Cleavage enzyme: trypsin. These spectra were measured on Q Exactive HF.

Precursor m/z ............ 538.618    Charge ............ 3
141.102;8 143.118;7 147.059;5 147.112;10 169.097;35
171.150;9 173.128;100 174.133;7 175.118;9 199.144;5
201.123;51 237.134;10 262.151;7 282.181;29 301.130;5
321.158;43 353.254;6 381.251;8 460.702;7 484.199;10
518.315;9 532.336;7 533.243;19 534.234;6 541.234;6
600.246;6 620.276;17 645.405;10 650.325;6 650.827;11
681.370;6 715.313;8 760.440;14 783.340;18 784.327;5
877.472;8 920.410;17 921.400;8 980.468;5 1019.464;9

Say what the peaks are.
147.112 (y1); 321.158 (y2); 533.243 (y4); 620.276 (y5); 783.340 (y6); 920.410 (y7); 460.702 (y7^2); 1019.464 (y8); 650.827 (y11^2); 201.123 (b2); 173.128 (a2); 141.102 (int(PA-CO)); 169.097 (int(PA)); 237.134 (int(VH)); 282.181 (int(IPA)); 301.130 (int(HY)); 381.251 (int(PAIV)); 518.315 (int(PAIVH)); 174.133 (a2 13C)

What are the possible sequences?
SIIPAIVHYSPDC[Propionamide]K
Confidence in the match: 0.90
Next best: none close

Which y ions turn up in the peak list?
y1, y2, y4, y5, y6, y7, y8 and y11.